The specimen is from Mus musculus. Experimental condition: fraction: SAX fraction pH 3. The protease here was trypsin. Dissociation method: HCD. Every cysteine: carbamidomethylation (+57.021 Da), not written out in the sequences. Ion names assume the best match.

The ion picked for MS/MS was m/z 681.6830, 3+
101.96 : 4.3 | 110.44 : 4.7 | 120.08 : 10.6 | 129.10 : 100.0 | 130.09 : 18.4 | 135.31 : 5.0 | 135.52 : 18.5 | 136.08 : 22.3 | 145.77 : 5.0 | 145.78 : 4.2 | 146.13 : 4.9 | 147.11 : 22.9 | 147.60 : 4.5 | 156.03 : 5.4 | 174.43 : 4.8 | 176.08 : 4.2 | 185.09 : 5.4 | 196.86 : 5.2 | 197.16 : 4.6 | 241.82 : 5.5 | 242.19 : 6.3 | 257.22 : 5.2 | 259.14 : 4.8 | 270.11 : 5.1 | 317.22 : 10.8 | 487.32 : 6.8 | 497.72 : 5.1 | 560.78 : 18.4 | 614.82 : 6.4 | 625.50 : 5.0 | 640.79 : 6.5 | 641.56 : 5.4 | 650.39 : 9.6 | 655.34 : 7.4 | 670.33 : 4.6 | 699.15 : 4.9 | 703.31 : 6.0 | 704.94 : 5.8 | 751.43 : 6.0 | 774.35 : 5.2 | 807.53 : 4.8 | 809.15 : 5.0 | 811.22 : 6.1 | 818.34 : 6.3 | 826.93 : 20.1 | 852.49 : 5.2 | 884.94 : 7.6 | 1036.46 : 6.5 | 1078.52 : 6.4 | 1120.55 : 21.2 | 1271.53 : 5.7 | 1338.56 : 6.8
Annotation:
147.11,y1 +K
317.22,y3 +GL
487.32,y5 +GI
650.39,y6 +Y
751.43,y7 +T
826.93,y15^2
129.10,y1-H2O
130.09,y1-NH3
242.19,y2-H2O
259.14,b2-NH3
120.08,immonium F
136.08,immonium Y
First choice: KFDLRASCDAQTYGIGLK - 90%
PTMs: only the fixed ones; Theoretical neutral mass: 2042.0255 Da; Precursor mass error: +0.8 ppm; Matched intensity: 48%; Backbone bonds with an ion: 6 of 17; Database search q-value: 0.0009; Source protein: Electron transfer flavoprotein-ubiquinone oxidoreductase, mitochondrial (Etfdh, Q921G7); Protein positions: 258-275; Order not shown by the fragments: K1-D3, L4-Q11, G14-I15, G16-L17